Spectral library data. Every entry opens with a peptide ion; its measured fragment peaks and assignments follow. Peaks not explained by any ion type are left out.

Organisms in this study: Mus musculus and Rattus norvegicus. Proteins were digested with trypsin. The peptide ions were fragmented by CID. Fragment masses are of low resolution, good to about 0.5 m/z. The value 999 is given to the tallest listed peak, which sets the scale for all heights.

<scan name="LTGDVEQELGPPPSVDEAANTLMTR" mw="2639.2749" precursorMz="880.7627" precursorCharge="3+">
<ions>
<p x="407.21" intensity="87" assignment="y3"/>
<p x="520.38" intensity="81" assignment="y4"/>
<p x="735.36" intensity="165" assignment="y6"/>
<p x="742.50" intensity="97" assignment="y14-H2O(2+)"/>
<p x="743.35" intensity="104" assignment="b7"/>
<p x="751.58" intensity="200" assignment="y14(2+) or b15-H2O(2+)"/>
<p x="790.99" intensity="340" assignment="y15-H2O(2+)"/>
<p x="800.03" intensity="999" assignment="y15(2+)"/>
<p x="806.42" intensity="217" assignment="y7"/>
<p x="819.45" intensity="189" assignment="y16-H2O(2+)"/>
<p x="828.55" intensity="914" assignment="y16(2+)"/>
<p x="949.50" intensity="95" assignment="y18(2+)"/>
<p x="967.52" intensity="68" assignment="b9-H2O"/>
<p x="985.47" intensity="468" assignment="b9"/>
<p x="986.54" intensity="69" assignment="b9+i"/>
<p x="1006.60" intensity="129" assignment="y9"/>
<p x="1013.65" intensity="110" assignment="y19(2+)"/>
<p x="1024.59" intensity="169" assignment="b10-H2O"/>
<p x="1042.54" intensity="421" assignment="b10"/>
<p x="1043.53" intensity="151" assignment="b10+i"/>
<p x="1052.19" intensity="100" assignment="b21-H2O(2+)"/>
<p x="1060.89" intensity="90" assignment="b21(2+)"/>
<p x="1078.29" intensity="81" assignment="y20(2+)"/>
<p x="1108.75" intensity="243" assignment="b22-H2O(2+)"/>
<p x="1117.55" intensity="94" assignment="b22(2+)"/>
<p x="1121.53" intensity="215" assignment="y10"/>
<p x="1139.70" intensity="65" assignment="b11"/>
</ions>
</scan>
Match confidence: 0.99

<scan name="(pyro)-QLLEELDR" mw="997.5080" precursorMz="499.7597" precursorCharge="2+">
<ions>
<p x="175.02" intensity="48" assignment="y1"/>
<p x="290.08" intensity="315" assignment="y2"/>
<p x="310.11" intensity="52" assignment="a3"/>
<p x="338.10" intensity="296" assignment="b3"/>
<p x="378.67" intensity="105" assignment="y6-H2O(2+)"/>
<p x="387.63" intensity="276" assignment="y6(2+)"/>
<p x="403.18" intensity="452" assignment="y3"/>
<p x="439.19" intensity="21" assignment="a4"/>
<p x="449.19" intensity="22" assignment="b4-H2O"/>
<p x="467.18" intensity="458" assignment="b4"/>
<p x="514.22" intensity="22" assignment="y4-H2O"/>
<p x="532.24" intensity="999" assignment="y4"/>
<p x="578.25" intensity="43" assignment="b5-H2O"/>
<p x="596.25" intensity="247" assignment="b5"/>
<p x="643.32" intensity="89" assignment="y5-H2O"/>
<p x="661.30" intensity="474" assignment="y5"/>
<p x="691.42" intensity="34" assignment="b6-H2O"/>
<p x="709.32" intensity="168" assignment="b6"/>
<p x="774.42" intensity="22" assignment="y6"/>
<p x="824.39" intensity="42" assignment="b7"/>
</ions>
</scan>
Match confidence: 0.99